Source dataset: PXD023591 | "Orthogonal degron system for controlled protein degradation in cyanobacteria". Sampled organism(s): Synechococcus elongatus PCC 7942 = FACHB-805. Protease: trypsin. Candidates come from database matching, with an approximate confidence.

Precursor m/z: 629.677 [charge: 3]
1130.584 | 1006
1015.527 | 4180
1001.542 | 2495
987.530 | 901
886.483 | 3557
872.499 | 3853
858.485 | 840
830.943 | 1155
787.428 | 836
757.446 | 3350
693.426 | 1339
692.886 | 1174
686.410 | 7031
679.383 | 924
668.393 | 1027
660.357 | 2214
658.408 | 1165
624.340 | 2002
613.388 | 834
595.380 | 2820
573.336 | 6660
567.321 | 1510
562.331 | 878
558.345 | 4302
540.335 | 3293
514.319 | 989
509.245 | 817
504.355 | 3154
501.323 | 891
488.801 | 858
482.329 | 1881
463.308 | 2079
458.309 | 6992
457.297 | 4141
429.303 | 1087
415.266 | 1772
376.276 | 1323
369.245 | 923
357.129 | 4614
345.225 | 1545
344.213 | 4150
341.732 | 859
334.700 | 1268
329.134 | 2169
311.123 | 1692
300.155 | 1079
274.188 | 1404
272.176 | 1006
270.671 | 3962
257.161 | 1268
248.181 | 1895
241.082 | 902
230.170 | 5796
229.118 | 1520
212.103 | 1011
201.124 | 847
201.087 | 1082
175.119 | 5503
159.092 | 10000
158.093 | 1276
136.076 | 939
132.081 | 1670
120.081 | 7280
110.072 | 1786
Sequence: [TMT6plex]-NLTQAEEWIDLAVR
Probability: 99%
Calculated mass: 1886.0101 Da
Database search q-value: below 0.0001
Precursor neutral mass: 1886.009 Da
Fragment assignments:
1130.584 | 1006 (y9+)
1015.527 | 4180 (b7+)
1001.542 | 2495 (y8+)
987.530 | 901 (a7+)
886.483 | 3557 (b6+)
872.499 | 3853 (y7+)
858.485 | 840 (a6+)
830.943 | 1155 (?)
787.428 | 836 (?)
757.446 | 3350 (b5+)
693.426 | 1339 (?)
692.886 | 1174 (?)
686.410 | 7031 (b4+)
679.383 | 924 (?)
668.393 | 1027 (b4-H2O+)
660.357 | 2214 (?)
658.408 | 1165 (a4+)
624.340 | 2002 (?)
613.388 | 834 (?)
595.380 | 2820 (?)
573.336 | 6660 (y5+)
567.321 | 1510 (?)
562.331 | 878 (?)
558.345 | 4302 (b3+)
540.335 | 3293 (b3-H2O+)
514.319 | 989 (?)
509.245 | 817 (?)
504.355 | 3154 (?)
501.323 | 891 (?)
488.801 | 858 (?)
482.329 | 1881 (?)
463.308 | 2079 (?)
458.309 | 6992 (y4+)
457.297 | 4141 (b2+)
429.303 | 1087 (a2+)
415.266 | 1772 (?)
376.276 | 1323 (?)
369.245 | 923 (?)
357.129 | 4614 (?)
345.225 | 1545 (y3+)
344.213 | 4150 (b1+)
341.732 | 859 (?)
334.700 | 1268 (?)
329.134 | 2169 (?)
311.123 | 1692 (?)
300.155 | 1079 (int(DLA))
274.188 | 1404 (y2+)
272.176 | 1006 (?)
270.671 | 3962 (?)
257.161 | 1268 (y2-NH3+)
248.181 | 1895 (?)
241.082 | 902 (?)
230.170 | 5796 (whole tag)
229.118 | 1520 (int(ID))
212.103 | 1011 (?)
201.124 | 847 (int(ID-CO))
201.087 | 1082 (int(AE))
175.119 | 5503 (y1+)
159.092 | 10000 (W immonium)
158.093 | 1276 (y1-NH3+)
136.076 | 939 (?)
132.081 | 1670 (?)
120.081 | 7280 (?)
110.072 | 1786 (?)